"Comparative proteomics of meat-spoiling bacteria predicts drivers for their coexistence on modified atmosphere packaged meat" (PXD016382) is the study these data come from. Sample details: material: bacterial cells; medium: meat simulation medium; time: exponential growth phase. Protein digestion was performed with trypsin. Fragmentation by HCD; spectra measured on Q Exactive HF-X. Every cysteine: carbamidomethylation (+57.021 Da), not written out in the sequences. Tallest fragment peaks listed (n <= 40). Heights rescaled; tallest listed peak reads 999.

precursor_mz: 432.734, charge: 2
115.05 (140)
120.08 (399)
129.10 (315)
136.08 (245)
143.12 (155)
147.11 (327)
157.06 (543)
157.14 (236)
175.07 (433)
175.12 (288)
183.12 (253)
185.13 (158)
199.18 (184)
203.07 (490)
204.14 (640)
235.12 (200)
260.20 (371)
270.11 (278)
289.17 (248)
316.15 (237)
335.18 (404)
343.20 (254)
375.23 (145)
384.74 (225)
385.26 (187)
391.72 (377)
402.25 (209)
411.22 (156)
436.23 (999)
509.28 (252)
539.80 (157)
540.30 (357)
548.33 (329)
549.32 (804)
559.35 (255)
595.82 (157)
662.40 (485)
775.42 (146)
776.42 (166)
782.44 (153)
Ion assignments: {"y1 +K": 147.11, "y2 +G": 204.14, "y3 +M": 335.18, "y4 +T": 436.23, "y5 +I": 549.32, "y6 +L": 662.40, "b2 +SD": 203.07, "b3 +L": 316.15, "y1-H2O": 129.10, "a2": 175.07}
Match: SDLITMGK 99%
PTMs: none | Calculated mass: 863.4423 Da | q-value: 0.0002 | Protein match: Gamma-glutamyl phosphate reductase (proA, A0A7Z8D065) | Position in protein: 2-9 | Species: Carnobacterium divergens | Observed mass: 863.453 Da | Order not shown by the fragments: S1-D2